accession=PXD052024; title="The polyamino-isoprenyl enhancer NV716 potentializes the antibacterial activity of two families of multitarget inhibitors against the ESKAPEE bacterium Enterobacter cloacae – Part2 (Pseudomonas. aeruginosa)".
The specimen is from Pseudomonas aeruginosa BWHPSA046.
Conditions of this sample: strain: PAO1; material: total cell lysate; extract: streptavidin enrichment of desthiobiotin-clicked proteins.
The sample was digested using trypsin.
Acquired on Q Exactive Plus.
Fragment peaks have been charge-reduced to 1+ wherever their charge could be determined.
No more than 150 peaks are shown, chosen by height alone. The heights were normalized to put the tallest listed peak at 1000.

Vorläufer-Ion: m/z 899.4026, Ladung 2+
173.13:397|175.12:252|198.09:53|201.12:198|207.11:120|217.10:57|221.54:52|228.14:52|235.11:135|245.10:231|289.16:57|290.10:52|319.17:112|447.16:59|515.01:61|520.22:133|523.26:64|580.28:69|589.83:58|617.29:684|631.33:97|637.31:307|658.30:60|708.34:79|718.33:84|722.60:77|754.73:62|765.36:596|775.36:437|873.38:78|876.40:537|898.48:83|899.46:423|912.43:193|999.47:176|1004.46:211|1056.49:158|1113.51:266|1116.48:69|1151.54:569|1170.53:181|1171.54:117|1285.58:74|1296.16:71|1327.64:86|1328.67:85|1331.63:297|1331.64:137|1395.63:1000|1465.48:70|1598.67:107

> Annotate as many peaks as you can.
  175.12 y1
  617.29 y5
  775.36 y7
  876.40 y8
  1004.46 y9
  1151.54 y10
  1395.63 y12
  201.12 b2
  1331.63 y12-CH4SO
  173.13 a2
  245.10 int. PM(ox)
  447.16 int. SDPM(ox)
  520.22 int. PM(ox)FQ

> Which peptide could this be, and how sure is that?
SISDPM(ox)FQTGTPETDR, probability 0.99

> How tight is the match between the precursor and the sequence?
The calculated m/z is 899.4016, so the error is +1.1 ppm.